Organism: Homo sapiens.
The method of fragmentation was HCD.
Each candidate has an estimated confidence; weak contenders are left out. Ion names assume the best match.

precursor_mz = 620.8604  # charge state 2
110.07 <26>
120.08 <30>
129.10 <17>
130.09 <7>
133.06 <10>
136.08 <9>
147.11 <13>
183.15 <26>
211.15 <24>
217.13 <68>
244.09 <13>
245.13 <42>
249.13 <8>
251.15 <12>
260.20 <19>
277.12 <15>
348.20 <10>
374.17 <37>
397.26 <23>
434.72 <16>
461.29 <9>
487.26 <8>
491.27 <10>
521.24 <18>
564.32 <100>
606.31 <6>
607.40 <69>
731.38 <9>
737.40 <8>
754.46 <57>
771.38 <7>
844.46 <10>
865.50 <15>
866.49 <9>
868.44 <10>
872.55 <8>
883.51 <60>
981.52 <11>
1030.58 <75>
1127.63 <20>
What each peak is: 147.11 [y1], 260.20 [y2], 397.26 [y3], 607.40 [y5], 754.46 [y6], 883.51 [y7], 1030.58 [y8], 1127.63 [y9], 564.32 [y9++], 211.15 [b2], 487.26 [b4], 731.38 [b6], 844.46 [b7], 981.52 [b8], 491.27 [b8++], 129.10 [y1-H2O], 130.09 [y1-NH3], 865.50 [y7-H2O], 866.49 [y7-NH3], 183.15 [a2], 217.13 [PF-CO internal], 245.13 [PF internal], 249.13 [FE-CO internal], 251.15 [LH internal], 277.12 [FE internal], 348.20 [PLH internal], 374.17 [PFE internal], 461.29 [PLHL internal], 521.24 [PFEF internal], 110.07 [imm. H], 120.08 [imm. F]
Best match: IPFEFPLHLK
Reliability: secure, 99%
PTMs: none
Formula: C63H93N13O13
Error: +3.8 ppm
Intensity explained: 91%
Bonds covered: 9 of 9
Precursor neutral mass: 1239.706 Da
Order not shown by the fragments: none